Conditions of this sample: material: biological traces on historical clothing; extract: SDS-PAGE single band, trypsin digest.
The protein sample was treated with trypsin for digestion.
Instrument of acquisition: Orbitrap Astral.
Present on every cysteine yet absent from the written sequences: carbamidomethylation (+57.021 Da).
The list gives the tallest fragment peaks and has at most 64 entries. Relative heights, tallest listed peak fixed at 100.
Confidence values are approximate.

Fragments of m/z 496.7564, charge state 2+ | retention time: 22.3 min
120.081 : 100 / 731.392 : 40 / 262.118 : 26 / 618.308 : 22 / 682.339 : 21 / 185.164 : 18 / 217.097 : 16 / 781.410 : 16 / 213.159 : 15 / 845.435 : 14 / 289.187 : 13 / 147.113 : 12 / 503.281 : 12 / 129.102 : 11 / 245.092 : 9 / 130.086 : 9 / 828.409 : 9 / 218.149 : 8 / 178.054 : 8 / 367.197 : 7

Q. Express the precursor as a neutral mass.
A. 991.498 Da, found by subtracting 1.00728 from the m/z and multiplying the difference by 2.

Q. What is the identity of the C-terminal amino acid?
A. Lysine, i.e. K.

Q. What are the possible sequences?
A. FNLDDVAAK
ID confidence: 98%

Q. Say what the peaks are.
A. imm. F 120.081; y7 731.392; b2 262.118; y6 618.308; y8 845.435; y3 289.187; y1 147.113; y5 503.281; y1-H2O 129.102; b2-NH3 245.092; y1-NH3 130.086; y8-NH3 828.409; y2 218.149